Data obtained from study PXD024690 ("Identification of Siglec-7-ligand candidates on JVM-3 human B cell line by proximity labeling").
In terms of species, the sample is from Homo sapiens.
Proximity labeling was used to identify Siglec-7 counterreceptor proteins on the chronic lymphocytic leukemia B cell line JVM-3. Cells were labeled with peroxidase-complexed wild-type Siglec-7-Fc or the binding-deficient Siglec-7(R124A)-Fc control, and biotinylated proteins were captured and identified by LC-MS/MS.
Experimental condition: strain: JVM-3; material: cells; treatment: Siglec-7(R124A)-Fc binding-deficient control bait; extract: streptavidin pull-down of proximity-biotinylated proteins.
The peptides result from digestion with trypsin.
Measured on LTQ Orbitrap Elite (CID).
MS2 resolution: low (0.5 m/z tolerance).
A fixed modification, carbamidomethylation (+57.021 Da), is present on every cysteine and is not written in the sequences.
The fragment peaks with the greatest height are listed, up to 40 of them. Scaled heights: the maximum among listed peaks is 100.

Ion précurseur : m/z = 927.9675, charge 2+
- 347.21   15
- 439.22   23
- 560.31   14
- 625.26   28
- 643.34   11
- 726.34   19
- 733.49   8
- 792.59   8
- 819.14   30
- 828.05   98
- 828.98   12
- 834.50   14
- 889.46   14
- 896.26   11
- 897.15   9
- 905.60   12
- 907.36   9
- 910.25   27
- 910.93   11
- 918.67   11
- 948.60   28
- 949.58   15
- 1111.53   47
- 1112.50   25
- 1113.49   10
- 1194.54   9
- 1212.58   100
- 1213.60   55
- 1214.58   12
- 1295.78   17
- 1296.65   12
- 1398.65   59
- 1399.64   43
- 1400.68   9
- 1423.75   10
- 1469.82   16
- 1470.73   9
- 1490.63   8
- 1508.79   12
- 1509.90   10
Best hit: TVAGGAWTYNTTS(+27.99)AVTVK
How sure: 50%
Lower-ranked matches: TVAGGAWTYNTT(+27.99)SAVTVK, 30%; TVAGGAWTYNT(+27.99)TSAVTVK, 5%
The site of the modification is ambiguous.
Species: Homo sapiens; Observed mass: 1853.920 Da
Identified fragments, assuming the first: 347.21 (y3), 733.49 (y7), 834.50 (y8), 948.60 (y9), 1111.53 (y10), 1212.58 (y11), 1398.65 (y12), 1469.82 (y13), 792.59 (y15^2+), 828.05 (y16^2+), 643.34 (b7), 907.36 (b9), 1194.54 (y11-H2O), 819.14 (y16-H2O^2+), 439.22 (b6-H2O), 625.26 (b7-H2O), 726.34 (b8-H2O), 889.46 (b9-H2O), 1490.63 (b15-H2O), 1508.79 (b15 or y14-H2O), 949.58 (y9 isotope), 1112.50 (y10 isotope), 1213.60 (y11 isotope), 1399.64 (y12 isotope), 1470.73 (y13 isotope)